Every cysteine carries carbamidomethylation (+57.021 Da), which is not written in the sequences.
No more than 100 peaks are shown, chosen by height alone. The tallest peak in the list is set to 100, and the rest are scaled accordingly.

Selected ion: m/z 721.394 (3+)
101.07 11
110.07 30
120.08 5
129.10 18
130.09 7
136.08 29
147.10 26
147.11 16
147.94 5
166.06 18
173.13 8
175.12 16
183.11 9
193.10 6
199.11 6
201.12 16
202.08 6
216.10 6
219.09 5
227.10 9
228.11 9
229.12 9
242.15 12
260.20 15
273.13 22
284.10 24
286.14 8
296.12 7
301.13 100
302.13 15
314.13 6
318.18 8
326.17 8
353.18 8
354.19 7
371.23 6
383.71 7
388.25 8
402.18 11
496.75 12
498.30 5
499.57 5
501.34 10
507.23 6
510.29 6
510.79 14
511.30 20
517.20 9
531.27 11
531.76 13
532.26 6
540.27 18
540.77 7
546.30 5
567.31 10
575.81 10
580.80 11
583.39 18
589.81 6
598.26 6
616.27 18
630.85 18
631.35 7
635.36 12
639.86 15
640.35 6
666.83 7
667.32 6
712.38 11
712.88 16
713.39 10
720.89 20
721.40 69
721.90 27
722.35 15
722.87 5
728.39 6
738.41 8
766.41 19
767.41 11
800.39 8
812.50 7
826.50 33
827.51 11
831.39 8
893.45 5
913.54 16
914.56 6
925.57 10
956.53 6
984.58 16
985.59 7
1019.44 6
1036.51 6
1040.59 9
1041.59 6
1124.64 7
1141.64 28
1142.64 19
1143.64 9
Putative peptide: LRVEHMPESVATQTPIVVR [0.90]
PTMs: none
Monoisotopic mass: 2161.1678 Da
Share of listed intensity explained: 28%
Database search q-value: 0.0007
Protein: ABC transporter domain-containing protein (CHLRE_14g618400v5, A0A2K3CXR7)
Order not fixed by the main ion series: L1-E4, P7-E8, Q13-T14, P15-V18
Assignments:
101.07: Q immonium
110.07: H immonium
175.12: y1
296.12: PES-H2O internal
314.13: PES internal
318.18: b5++
383.71: b6++
496.75: b8++
498.30: b4
531.27: b9-H2O++
531.76: b9-NH3++
532.26: b9-NH3++ 13C
540.27: b9++
540.77: b9++ 13C
580.80: b10-H2O++
583.39: y5
589.81: b10++
635.36: b5
666.83: b12-H2O++
667.32: b12-H2O++ 13C
721.40: prec+++
738.41: a6
766.41: b6
767.41: b6 13C
812.50: y7
913.54: y8
984.58: y9
Likely interfering peptide: YHTDVPEVLQLK (2+), giving y1 147.11, y2 260.20, b2 301.13, y3 388.25, b3 402.18, y4 501.34, b4 517.20, b5 616.27, y7 826.50, y8 925.57

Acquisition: Sample organism: Chlamydomonas reinhardtii. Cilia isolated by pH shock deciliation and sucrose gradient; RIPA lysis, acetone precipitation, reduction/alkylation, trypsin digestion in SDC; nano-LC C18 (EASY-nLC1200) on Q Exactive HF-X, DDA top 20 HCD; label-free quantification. Sample details: strain: 21gr (CC-1690, mt+); genotype: wild type; material: cilia. Enzyme used for proteolysis: trypsin. The fragmentation method was HCD.